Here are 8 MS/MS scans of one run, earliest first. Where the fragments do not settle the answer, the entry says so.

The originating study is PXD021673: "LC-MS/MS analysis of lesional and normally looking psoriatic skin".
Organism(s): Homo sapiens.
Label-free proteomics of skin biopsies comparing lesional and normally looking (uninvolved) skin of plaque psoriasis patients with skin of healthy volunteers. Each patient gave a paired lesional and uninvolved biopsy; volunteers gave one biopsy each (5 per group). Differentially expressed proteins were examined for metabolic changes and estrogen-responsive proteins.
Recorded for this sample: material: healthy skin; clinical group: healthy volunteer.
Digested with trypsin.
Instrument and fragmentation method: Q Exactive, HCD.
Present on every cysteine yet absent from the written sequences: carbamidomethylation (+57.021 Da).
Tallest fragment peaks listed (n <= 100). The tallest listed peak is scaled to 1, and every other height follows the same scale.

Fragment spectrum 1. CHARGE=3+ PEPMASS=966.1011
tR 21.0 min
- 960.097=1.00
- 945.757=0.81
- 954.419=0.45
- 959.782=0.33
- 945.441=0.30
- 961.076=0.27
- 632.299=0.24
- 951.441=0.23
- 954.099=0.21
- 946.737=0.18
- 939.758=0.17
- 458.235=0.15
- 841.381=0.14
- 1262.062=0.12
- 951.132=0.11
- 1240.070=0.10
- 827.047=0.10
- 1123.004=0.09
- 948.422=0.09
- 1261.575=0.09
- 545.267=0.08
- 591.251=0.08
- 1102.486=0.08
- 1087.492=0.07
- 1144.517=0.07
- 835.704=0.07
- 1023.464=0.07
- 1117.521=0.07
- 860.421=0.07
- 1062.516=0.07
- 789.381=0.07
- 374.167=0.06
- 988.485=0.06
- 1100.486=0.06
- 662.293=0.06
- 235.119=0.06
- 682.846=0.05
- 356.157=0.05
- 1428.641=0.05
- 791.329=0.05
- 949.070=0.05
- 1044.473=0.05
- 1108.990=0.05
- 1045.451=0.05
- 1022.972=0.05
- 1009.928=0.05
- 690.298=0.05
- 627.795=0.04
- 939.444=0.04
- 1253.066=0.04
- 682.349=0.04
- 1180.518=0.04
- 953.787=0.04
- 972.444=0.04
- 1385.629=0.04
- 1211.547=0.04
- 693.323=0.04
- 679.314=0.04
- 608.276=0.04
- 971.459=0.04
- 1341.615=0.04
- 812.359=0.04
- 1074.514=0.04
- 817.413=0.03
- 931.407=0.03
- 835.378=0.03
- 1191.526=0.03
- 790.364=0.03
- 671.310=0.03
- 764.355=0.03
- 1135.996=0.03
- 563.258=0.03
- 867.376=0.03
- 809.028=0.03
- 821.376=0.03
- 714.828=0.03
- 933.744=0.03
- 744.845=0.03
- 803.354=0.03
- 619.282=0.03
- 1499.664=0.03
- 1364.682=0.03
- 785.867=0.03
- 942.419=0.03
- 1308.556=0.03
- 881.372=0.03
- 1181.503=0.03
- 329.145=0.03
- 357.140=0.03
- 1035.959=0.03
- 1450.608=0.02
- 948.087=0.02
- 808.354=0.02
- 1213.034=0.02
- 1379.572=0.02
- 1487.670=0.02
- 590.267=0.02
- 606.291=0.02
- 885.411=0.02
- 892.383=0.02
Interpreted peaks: y4 = 458.235, y5 +S = 545.267, y6 +S = 632.299, y9 +Q[Deamidated]AR = 988.485, y10 +E = 1117.521, y11(2+) +H = 627.795, y12 +S = 1341.615, y12(2+) = 671.310, y13 +S = 1428.641, y13(2+) = 714.828, y14 +A = 1499.664, y15(2+) +A = 785.867, y21(2+) = 1044.473, y22(2+) +E = 1108.990, y23(2+) +A = 1144.517, y24(2+) +H = 1213.034, y25(2+) +P = 1261.575, b4 = 374.167, b6 +PH = 608.276, b7 +A = 679.314, b8 +E = 808.354, b20(2+) = 954.419, y9-17 = 971.459, y10-17 = 1100.486, y11-17(2+) = 619.282, y16-17(2+) = 841.381, y21-17(2+) = 1035.959, y23-17(2+) = 1135.996, y25-17(2+) = 1253.066, b4-18 = 356.157, b4-17 = 357.140, b6-18 = 590.267, b6-17 = 591.251, b7-17 = 662.293, b8-17 = 791.329, b9-17 = 892.383, b14-17 = 1308.556, b15-17 = 1379.572, b15-17(2+) = 690.298, b16-17 = 1450.608, b18-18(2+) = 812.359, b19-17(2+) = 881.372, b21-18(2+) = 1009.928, b22-18(2+) = 1045.451, precursor-17(3+) = 960.097, internal-PH = 235.119, internal-SSPG = 329.145
Sequence: QSGTPHAETSSGGQAASSHEQ[Deamidated]ARSSPGER as its M+1 isotope
Confidence: 90%
Other contenders: none found
Modified residues: deamidation on Q21
Share of listed intensity explained: 45%

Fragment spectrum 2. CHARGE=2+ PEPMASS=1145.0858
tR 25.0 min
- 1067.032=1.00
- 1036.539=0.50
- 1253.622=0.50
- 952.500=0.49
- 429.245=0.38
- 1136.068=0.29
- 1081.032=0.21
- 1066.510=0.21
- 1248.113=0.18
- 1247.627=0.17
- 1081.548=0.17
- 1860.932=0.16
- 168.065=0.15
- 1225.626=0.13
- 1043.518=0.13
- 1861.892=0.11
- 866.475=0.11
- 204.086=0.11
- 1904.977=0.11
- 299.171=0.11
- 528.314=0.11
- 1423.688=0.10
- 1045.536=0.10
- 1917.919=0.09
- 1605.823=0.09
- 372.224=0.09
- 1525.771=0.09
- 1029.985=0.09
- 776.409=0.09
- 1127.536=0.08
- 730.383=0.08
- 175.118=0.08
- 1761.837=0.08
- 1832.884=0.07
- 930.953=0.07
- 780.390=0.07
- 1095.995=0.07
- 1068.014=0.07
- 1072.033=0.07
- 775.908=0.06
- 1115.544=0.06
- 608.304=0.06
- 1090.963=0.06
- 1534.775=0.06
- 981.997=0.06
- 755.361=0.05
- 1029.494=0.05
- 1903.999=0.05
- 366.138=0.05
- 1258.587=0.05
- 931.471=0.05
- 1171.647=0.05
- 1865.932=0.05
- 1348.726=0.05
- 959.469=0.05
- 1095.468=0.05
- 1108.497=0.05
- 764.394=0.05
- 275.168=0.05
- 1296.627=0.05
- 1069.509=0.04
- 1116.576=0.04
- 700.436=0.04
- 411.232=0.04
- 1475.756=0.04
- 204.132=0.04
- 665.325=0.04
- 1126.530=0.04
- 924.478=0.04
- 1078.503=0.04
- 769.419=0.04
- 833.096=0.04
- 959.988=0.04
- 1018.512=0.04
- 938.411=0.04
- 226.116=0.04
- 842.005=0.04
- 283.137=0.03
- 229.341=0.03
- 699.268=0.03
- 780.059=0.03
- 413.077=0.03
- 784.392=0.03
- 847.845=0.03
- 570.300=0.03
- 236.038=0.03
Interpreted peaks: y2 +GK = 204.132, y3 +A = 275.168, y4 +P = 372.224, y5 +G = 429.245, y6 +V = 528.314, y9 +P[Oxidation]GA = 769.419, y10 +P = 866.475, y12 +P[Oxidation]G = 1036.539, y15 +RGV = 1348.726, y17 +GE = 1534.775, y18 +A = 1605.823, y21 +P[Oxidation]GK = 1903.999, y21(2+) = 952.500, y23(2+) +GE = 1045.536, y24(2+) +A = 1081.032, y25(2+) +A = 1116.576, b9 = 755.361, b14 = 1253.622, b16 +P[Oxidation]G = 1423.688, b20 = 1761.837, b21 +V = 1860.932, b21(2+) = 930.953, b22 +G = 1917.919, b22(2+) = 959.469, b24(2+) +PA = 1043.518, b25(2+) +G = 1072.033, y16-18(2+) = 730.383, a14 = 1225.626, precursor-18(2+) = 1136.068, internal-GPA = 226.116, internal-GPAG = 283.137, internal-P[Oxidation]GK = 299.171
Sequence: GAAGEP[Oxidation]GKAGERGVP[Oxidation]GPP[Oxidation]GAVGPAGK
Confidence: 70%
Other contenders: none found

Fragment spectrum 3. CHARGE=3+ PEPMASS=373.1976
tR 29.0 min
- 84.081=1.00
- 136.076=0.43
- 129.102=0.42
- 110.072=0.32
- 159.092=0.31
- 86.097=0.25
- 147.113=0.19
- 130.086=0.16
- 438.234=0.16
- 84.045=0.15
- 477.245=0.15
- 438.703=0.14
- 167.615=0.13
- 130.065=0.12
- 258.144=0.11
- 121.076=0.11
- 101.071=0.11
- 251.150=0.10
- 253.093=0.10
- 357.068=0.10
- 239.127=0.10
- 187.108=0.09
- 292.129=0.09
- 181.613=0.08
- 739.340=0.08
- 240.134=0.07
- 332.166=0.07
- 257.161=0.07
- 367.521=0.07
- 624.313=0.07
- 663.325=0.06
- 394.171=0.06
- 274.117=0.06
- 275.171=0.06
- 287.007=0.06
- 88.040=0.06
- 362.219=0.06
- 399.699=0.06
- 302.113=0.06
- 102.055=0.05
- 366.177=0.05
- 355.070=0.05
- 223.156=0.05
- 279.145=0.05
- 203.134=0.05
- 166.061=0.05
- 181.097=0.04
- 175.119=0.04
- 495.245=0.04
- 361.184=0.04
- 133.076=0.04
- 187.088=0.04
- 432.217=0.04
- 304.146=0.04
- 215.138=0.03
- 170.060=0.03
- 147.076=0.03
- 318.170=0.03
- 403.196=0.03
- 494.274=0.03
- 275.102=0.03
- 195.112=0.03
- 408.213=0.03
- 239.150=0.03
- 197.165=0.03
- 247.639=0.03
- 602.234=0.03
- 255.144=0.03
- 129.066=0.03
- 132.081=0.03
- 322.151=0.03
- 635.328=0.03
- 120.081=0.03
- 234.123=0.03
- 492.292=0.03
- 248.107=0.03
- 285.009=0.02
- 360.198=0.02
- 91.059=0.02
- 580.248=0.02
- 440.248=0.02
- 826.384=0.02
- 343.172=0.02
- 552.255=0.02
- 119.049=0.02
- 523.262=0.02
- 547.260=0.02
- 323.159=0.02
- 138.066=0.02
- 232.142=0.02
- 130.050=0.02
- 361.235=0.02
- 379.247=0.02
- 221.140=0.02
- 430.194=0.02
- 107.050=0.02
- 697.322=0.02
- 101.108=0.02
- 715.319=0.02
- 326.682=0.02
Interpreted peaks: y1 +K = 147.113, y2 +Q = 275.171, y3 +Y = 438.234, y4 +W = 624.313, y5 +D = 739.340, y6(2+) +H = 438.703, y7(2+) +I = 495.245, b3 +KIH = 379.247, b4 +D = 494.274, b4(2+) = 247.639, y1-18 = 129.102, y1-17 = 130.086, y2-18 = 257.161, y2-17 = 258.144, y4-17(2+) = 304.146, y6-17(2+) = 430.194, b3-18 = 361.235, b3-17 = 362.219, b3-17(2+) = 181.613, b4-17 = 477.245, b4-17(2+) = 239.127, b5-17 = 663.325, b5-17(2+) = 332.166, b6-17 = 826.384, a1 = 101.108, precursor-17(3+) = 367.521, internal-IH-28 = 223.156, internal-IH = 251.150, internal-HD = 253.093, internal-DW-28 = 274.117, internal-YQ = 292.129, internal-DW = 302.113, internal-IHD = 366.177, internal-IHDW = 552.255, internal-HDWY = 602.234, imm. Q-17 = 84.045, imm. K-17 = 84.081, imm. L/I = 86.097, imm. D = 88.040, imm. Q = 101.071, imm. H = 110.072, imm. Y = 136.076, imm. W = 159.092
Sequence: KIHDWYQK
Confidence: 99%
Other contenders: none found
Modified residues: none
Share of listed intensity explained: 71%
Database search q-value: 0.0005
Termini: one end was not made by the enzyme

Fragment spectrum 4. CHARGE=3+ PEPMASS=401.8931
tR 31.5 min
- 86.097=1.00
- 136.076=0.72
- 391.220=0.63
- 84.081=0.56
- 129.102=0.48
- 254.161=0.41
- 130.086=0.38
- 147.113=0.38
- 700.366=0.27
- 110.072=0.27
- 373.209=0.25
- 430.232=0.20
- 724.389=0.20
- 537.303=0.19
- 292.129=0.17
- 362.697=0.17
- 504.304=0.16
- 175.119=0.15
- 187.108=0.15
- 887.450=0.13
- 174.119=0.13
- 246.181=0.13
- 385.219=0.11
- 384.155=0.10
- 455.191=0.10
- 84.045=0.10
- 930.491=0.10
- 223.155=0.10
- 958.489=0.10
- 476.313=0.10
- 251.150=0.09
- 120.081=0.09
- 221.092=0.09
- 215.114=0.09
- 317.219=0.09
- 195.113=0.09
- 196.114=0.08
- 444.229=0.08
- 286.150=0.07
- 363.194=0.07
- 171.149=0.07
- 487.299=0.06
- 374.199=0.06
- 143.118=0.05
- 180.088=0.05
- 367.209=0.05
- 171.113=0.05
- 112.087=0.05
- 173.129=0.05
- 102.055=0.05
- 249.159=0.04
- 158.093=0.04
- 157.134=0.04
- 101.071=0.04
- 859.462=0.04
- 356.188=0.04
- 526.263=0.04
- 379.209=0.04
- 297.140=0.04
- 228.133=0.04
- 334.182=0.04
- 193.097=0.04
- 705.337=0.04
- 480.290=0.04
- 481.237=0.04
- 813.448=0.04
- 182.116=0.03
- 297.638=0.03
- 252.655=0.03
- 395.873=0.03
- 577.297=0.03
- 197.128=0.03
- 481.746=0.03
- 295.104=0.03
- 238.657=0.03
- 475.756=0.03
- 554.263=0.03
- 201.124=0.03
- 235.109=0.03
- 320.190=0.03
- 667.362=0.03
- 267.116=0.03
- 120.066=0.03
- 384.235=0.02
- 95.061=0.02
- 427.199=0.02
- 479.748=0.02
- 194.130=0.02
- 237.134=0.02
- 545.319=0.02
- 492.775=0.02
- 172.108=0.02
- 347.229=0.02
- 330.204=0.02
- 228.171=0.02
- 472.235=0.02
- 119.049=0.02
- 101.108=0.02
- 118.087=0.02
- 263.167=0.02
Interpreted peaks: y1 +K = 147.113, y2 +V = 246.181, y3 +A = 317.219, y5 +GY = 537.303, y6 +Y = 700.366, y7 +I = 813.448, y8(2+) +H = 475.756, b2 +RP = 254.161, b3 +H = 391.220, b3(2+) = 196.114, b4 +I = 504.304, b4(2+) = 252.655, b5 +Y = 667.362, b6 +G = 724.389, b6(2+) = 362.697, b7 +Y = 887.450, b7(2+) = 444.229, b8 +A = 958.489, b8(2+) = 479.748, y1-18 = 129.102, y1-17 = 130.086, y2-18 = 228.171, b2-17 = 237.134, b3-18 = 373.209, b3-18(2+) = 187.108, a7 = 859.462, a8 = 930.491, internal-AV-28 = 143.118, internal-AV = 171.113, internal-YG-28 = 193.097, internal-YG = 221.092, internal-HI-28 = 223.155, internal-YA = 235.109, internal-HI = 251.150, internal-GYA = 292.129, internal-YGY = 384.155, internal-YGYA = 455.191, imm. K-17 = 84.081, imm. L/I = 86.097, imm. K = 101.108, imm. H = 110.072, imm. R-17 = 112.087, imm. Y = 136.076
Sequence: RPHIYGYAVK
Confidence: 99%
Other contenders: none found
Modified residues: none
Share of listed intensity explained: 74%
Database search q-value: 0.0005
Termini: one end was not made by the enzyme

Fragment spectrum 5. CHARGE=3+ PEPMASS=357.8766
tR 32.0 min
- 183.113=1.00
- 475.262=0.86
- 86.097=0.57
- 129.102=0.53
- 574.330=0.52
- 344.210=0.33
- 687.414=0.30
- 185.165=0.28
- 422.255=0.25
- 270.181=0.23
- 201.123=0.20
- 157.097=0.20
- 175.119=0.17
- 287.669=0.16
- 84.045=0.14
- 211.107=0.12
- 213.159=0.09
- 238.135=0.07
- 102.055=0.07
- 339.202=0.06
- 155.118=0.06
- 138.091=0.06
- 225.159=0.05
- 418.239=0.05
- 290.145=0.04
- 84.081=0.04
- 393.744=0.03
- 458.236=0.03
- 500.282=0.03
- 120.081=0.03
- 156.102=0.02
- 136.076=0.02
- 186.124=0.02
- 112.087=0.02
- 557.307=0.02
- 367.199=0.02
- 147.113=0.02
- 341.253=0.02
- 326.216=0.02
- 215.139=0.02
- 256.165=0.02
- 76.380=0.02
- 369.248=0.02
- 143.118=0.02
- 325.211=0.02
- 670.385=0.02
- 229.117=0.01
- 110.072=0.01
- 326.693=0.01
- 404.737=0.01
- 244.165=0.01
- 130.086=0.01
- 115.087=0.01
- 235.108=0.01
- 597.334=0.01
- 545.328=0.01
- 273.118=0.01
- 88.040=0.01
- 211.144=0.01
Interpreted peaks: y1 +R = 175.119, y2 +D = 290.145, y3 +K = 418.239, y4 +G = 475.262, y4(2+) = 238.135, y5 +V = 574.330, y5(2+) = 287.669, y6 +L = 687.414, y6(2+) = 344.210, y7(2+) +V = 393.744, y8(2+) +G = 422.255, b2 +EV = 229.117, y2-17 = 273.118, y4-17 = 458.236, y5-17 = 557.307, y6-17 = 670.385, b2-18 = 211.107, b4-18 = 367.199, a1 = 102.055, a2 = 201.123, internal-VG-28 = 129.102, internal-VG = 157.097, internal-VL-28 = 185.165, internal-GK = 186.124, internal-VL = 213.159, internal-VGV = 256.165, internal-GVL = 270.181, internal-VGVL = 369.248, imm. E-18 = 84.045, imm. K-17 = 84.081, imm. L/I = 86.097, imm. D = 88.040, imm. R-17 = 112.087
Sequence: EVGVLVGKDR
Confidence: 99%
Other contenders: none found
Modified residues: none
Share of listed intensity explained: 78%
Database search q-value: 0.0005
Termini: one end was not made by the enzyme

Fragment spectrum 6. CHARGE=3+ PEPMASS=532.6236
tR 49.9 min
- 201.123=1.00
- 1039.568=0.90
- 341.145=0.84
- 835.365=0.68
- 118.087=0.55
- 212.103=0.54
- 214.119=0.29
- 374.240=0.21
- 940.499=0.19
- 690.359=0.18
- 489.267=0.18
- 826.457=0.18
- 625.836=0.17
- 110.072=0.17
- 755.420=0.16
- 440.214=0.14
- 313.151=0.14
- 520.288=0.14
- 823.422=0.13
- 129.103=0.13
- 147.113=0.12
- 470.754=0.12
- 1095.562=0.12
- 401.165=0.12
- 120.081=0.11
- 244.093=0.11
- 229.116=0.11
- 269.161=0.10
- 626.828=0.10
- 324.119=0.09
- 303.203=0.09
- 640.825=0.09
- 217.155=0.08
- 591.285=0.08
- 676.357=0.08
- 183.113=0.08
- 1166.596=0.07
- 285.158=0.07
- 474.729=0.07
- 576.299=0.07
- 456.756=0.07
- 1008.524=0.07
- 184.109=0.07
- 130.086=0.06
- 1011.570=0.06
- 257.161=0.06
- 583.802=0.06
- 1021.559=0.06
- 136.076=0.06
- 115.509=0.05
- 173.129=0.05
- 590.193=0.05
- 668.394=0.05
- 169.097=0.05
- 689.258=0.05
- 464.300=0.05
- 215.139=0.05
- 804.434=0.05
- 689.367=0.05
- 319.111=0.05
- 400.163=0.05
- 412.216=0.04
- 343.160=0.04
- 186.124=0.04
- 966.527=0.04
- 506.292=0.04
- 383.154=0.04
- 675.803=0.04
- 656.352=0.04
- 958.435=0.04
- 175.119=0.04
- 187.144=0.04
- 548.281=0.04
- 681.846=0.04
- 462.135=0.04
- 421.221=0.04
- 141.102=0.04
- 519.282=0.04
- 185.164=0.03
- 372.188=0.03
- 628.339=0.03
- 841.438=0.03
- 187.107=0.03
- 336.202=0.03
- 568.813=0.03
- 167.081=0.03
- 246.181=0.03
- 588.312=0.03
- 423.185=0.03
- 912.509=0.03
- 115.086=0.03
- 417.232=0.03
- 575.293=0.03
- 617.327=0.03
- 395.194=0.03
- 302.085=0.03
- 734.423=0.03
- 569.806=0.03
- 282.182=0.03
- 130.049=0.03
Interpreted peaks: y1 +V = 118.087, y2 +V = 217.155, b3 +GGV = 214.119, b4 +A = 285.158, b5 +S = 372.188, b9 = 841.438, b9(2+) = 421.221, b10 +V = 940.499, b10(2+) = 470.754, b11 +V = 1039.568, b11(2+) = 520.288, b12(2+) +P = 568.813, b13(2+) +N = 625.836, b14(2+) +E = 690.359, b9-18 = 823.422, b9-18(2+) = 412.216, b11-18 = 1021.559, b13-17(2+) = 617.327, b14-17(2+) = 681.846, a3 = 186.124, a4 = 257.161, a10 = 912.509, a11 = 1011.570, internal-HVV = 336.202, internal-PNE = 341.145, internal-NEV = 343.160, internal-VPNE = 440.214, internal-KHVV = 464.300, imm. H = 110.072, imm. F = 120.081
Sequence: GGVASGFKHVVPNEVV
Confidence: 99%
Other contenders: none found
Modified residues: none
Share of listed intensity explained: 42%
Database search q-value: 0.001
Termini: one end was not made by the enzyme

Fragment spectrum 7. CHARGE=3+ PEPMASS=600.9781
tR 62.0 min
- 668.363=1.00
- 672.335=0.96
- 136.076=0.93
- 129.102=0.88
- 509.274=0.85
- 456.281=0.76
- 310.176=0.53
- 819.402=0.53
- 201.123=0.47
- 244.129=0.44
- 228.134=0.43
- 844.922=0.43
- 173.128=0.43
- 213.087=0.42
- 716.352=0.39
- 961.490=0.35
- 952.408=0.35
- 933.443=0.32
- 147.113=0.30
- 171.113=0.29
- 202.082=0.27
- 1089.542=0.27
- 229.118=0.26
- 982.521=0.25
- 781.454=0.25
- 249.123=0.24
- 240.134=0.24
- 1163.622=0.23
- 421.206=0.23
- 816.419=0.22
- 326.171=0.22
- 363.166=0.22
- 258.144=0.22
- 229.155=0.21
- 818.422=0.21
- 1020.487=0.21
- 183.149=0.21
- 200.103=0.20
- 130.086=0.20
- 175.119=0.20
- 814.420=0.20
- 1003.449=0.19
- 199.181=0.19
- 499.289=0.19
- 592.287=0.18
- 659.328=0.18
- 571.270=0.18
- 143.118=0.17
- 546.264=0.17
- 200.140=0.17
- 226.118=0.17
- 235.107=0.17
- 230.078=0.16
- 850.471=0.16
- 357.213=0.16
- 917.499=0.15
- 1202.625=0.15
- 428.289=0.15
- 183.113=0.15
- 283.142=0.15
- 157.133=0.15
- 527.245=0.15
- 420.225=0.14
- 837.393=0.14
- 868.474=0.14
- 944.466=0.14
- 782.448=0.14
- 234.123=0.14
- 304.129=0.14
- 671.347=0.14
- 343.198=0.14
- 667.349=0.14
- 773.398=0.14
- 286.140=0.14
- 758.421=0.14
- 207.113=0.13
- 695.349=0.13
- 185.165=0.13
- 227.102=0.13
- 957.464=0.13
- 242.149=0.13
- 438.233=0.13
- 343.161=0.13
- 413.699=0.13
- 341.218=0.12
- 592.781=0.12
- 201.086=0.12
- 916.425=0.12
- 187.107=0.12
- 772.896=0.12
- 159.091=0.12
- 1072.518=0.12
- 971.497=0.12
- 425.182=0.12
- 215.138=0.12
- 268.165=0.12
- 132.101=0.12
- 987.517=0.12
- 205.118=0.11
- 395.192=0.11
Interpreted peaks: y1 +K = 147.113, y2 +Y = 310.176, y3 +Q = 438.233, y4 +A = 509.274, y5 +Y = 672.335, y6 +F = 819.402, y7 +N = 933.443, y8 +S = 1020.487, b2 +KD = 244.129, b3 +L = 357.213, b4 +V = 456.281, b6 +PD = 668.363, b7 +L = 781.454, b8 +S = 868.474, b9 +N = 982.521, y1-18 = 129.102, y1-17 = 130.086, y3-18 = 420.225, y3-17 = 421.206, y7-17 = 916.425, y8-17 = 1003.449, b2-18 = 226.118, b2-17 = 227.102, b5-18(2+) = 268.165, b6-17(2+) = 326.171, b8-18 = 850.471, a4 = 428.289, internal-YAQ = 363.166, internal-NFY = 425.182, internal-PDLSN = 527.245, imm. Y = 136.076
Sequence: KDLVPDLSNFYAQYK
Confidence: 99%
Other contenders: none found
Modified residues: none
Share of listed intensity explained: 45%
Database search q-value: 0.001
Termini: one end was not made by the enzyme

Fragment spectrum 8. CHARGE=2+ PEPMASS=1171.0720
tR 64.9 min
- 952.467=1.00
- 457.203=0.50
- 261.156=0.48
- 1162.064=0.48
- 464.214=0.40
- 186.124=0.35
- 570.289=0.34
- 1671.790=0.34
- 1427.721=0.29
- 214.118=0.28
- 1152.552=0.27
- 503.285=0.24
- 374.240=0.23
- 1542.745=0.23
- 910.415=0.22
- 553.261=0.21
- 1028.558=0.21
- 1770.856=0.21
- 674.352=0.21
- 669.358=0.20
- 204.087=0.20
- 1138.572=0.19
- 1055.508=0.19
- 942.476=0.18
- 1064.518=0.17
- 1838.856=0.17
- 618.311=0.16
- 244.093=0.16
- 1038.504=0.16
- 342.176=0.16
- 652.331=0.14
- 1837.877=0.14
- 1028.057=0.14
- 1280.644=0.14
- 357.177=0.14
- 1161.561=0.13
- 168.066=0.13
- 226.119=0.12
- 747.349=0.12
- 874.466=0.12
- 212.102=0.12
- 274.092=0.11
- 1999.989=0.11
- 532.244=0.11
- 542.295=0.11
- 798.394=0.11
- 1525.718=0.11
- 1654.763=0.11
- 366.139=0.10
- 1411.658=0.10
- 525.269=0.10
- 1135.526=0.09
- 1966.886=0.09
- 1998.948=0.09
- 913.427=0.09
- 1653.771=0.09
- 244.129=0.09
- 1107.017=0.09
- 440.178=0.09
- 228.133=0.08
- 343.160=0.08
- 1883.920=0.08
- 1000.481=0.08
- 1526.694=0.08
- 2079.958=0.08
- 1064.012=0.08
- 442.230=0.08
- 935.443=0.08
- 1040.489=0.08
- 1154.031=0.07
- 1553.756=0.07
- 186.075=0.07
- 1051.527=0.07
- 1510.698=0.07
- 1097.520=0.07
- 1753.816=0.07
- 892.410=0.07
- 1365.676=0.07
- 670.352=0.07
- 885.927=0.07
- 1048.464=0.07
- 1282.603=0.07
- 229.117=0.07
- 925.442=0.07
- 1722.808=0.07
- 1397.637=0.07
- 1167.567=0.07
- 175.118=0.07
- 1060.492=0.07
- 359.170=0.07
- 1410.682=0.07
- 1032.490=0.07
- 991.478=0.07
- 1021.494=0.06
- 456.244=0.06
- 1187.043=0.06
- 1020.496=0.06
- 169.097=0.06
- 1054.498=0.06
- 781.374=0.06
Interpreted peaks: y2 +NK = 261.156, y3 +I = 374.240, y4 +E = 503.285, y5 +D = 618.311, y6 +E = 747.349, y7 +Y = 910.415, y8 +K = 1038.504, y9 +N = 1152.552, y10 +K = 1280.644, y11 +F = 1427.721, y12 +D = 1542.745, y13 +E = 1671.790, y14 +V = 1770.856, y14(2+) = 885.927, y15 +L = 1883.920, y15(2+) = 942.476, y16 +D = 1998.948, y17(2+) +Q = 1064.012, b2 +NV = 214.118, b3 +Q = 342.176, b4 +D = 457.203, b5 +L = 570.289, b6 +V = 669.358, b7 +E = 798.394, b8 +D = 913.427, b9 +F = 1060.492, b14 = 1722.808, b15 +D = 1837.877, b16 +E = 1966.886, b17 +I = 2079.958, b17(2+) = 1040.489, b18(2+) +N = 1097.520, y2-17 = 244.129, y7-18 = 892.410, y8-18 = 1020.496, y8-17 = 1021.494, y9-17 = 1135.526, y11-17 = 1410.682, y12-17 = 1525.718, y13-18 = 1653.771, y13-17 = 1654.763, y14-17 = 1753.816, y16-17(2+) = 991.478, y17-17(2+) = 1055.508, b4-17 = 440.178, b5-17 = 553.261, b6-17 = 652.331, b7-17 = 781.374, a2 = 186.124, a5 = 542.295, precursor-18(2+) = 1161.561, precursor-17(2+) = 1162.064, internal-VQ = 228.133, internal-DL = 229.117, internal-QD = 244.093, internal-VQD = 343.160, internal-QDL = 357.177, internal-VQDL = 456.244, y17(2+) M+1 = 1064.518
Sequence: NVQDLVEDFKNKYEDEINK as its M+1 isotope
Confidence: 99%
Other contenders: none found
Modified residues: none
Share of listed intensity explained: 64%
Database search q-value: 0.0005